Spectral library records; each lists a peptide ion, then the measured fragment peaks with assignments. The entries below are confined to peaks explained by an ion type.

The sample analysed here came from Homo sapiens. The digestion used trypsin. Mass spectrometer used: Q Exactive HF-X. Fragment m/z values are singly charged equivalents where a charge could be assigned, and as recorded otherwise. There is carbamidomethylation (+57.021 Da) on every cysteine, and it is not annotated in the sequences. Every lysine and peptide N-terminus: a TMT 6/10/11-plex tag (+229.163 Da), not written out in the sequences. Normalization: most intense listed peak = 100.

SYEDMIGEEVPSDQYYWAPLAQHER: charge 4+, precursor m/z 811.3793
101.0713 6 immonium Q
102.0553 18 immonium E
104.0532 14 immonium M
110.0716 16 immonium H
136.0762 20 immonium Y
159.0771 14 GE-CO internal
159.0923 14 immonium W
175.1197 17 y1+
185.0929 8 PS internal
187.0721 37 GE internal
230.1712 37 tag ion
244.0939 8 DQ internal
259.0937 8 EE internal
282.1106 8 PSD-H2O internal
300.1203 19 PSD internal
316.1153 15 GEE internal
428.1788 21 PSDQ internal
441.2223 8 y3+
591.2433 12 PSDQY internal
640.3189 10 y5+
724.3386 100 b4+
754.3072 6 PSDQYY internal
833.4288 7 y7-NH3+
850.4567 67 y7+
855.3794 78 b5+
921.4943 35 y8+
968.4636 22 b6+
1025.4857 16 b7+
1107.5743 32 y9+
1154.5284 10 b8+
1270.6373 23 y10+
1283.5710 11 b9+
1433.7014 9 y11+
Match confidence: secure, 99%

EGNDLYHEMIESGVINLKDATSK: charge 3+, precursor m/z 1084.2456
110.0714 26 immonium H
136.0760 8 immonium Y
230.1708 71 tag ion
359.2134 12 b1+
376.2765 17 y1+
463.3088 12 y2+
564.3569 8 y3+
635.3940 31 y4+
645.3058 44 b4+
750.4218 15 y5+
758.3901 23 b5+
893.4603 9 a6+
921.4539 33 b6+
1030.5168 7 a7+
1058.5131 28 b7+
1107.6807 16 y6+
1159.5601 9 a8+
1187.5560 67 b8+
1220.7633 12 y7+
1318.5962 32 b9+
1334.8076 24 y8+
1431.6809 15 b10+
1447.8912 17 y9+
1560.7230 13 b11+
1603.9832 9 y11+
1686.7666 11 b13-H2O+
1691.0159 13 y12+
1704.7773 9 b13+
1820.0580 10 y13+
1933.1428 7 y14+
2064.1887 8 y15+
2193.2280 7 y16+
2330.2893 11 y17+
2616.3416 12 b19+
3250.7339 100 p+
Match confidence: secure, 99%

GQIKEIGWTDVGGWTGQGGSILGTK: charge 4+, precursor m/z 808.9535
101.0712 6 immonium Q
159.0769 6 TG internal
159.0921 32 immonium W
186.0878 8 GQ internal
230.1709 33 tag ion
287.1348 7 TGQ internal
376.2767 27 y1+
477.3246 19 y2+
516.3357 9 y3-H2O+
534.3464 83 y3+
629.4199 9 y4-H2O+
647.4310 55 y4+
760.5156 8 y5+
885.5955 5 b4+
961.5923 8 y8+
1014.6380 21 b5+
1127.7224 24 b6+
1184.7441 18 b7+
1342.8280 11 a8+
1370.8239 16 b8+
1471.8724 11 b9+
1586.8994 100 b10+
1657.9727 4 a11+
1685.9684 31 b11+
1742.9902 30 b12+
1772.0129 6 a13+
1800.0117 66 b13+
1958.0944 29 a14+
1986.0906 14 b14+
2069.1257 5 b15-H2O+
2087.1396 8 b15+
2144.1565 4 b16+
2455.2820 4 b20-H2O+
Match confidence: secure, 99%